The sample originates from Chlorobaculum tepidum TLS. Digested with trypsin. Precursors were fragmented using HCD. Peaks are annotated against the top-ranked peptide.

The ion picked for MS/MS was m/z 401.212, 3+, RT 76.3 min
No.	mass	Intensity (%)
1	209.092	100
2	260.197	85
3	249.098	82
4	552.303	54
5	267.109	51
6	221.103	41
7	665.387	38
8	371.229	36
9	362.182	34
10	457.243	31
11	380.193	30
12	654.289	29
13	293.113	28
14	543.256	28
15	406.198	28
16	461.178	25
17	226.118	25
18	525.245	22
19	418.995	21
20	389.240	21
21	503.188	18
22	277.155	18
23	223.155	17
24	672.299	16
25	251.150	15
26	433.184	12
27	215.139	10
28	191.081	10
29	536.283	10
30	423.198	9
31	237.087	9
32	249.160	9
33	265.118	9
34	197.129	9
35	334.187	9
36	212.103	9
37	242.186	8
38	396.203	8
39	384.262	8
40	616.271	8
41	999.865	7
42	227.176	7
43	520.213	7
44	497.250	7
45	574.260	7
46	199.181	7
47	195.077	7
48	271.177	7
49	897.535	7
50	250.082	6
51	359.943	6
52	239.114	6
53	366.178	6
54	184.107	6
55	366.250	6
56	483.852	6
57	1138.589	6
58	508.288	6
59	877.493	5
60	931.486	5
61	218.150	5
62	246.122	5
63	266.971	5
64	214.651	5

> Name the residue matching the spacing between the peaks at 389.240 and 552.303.
With a residue mass of 163.063, tyrosine (Y) matches the gap of 163.063.

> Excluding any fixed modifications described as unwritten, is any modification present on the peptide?
Negative.

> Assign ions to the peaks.
y2: 260.197
y3: 389.240
y4: 552.303
y5: 665.387
y7: 931.486
y2-18: 242.186
y3-18: 371.229
y7-18^2+: 457.243
b5-17: 520.213
internal EHI-18: 362.182
internal VEH: 366.178
internal EHI: 380.193
internal IYE: 406.198
internal GVEH: 423.198
internal EHIY: 543.256

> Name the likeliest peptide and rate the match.
  NGVEHIYEIK, probability 99%

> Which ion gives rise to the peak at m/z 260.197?
m/z 260.197 is identified as y2, representing the last 2 residues (IK), charge 1+.

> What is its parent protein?
Malate dehydrogenase (mdh, P80039), residues 273 to 282.

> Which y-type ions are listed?
y2, y3, y4, y5 and y7.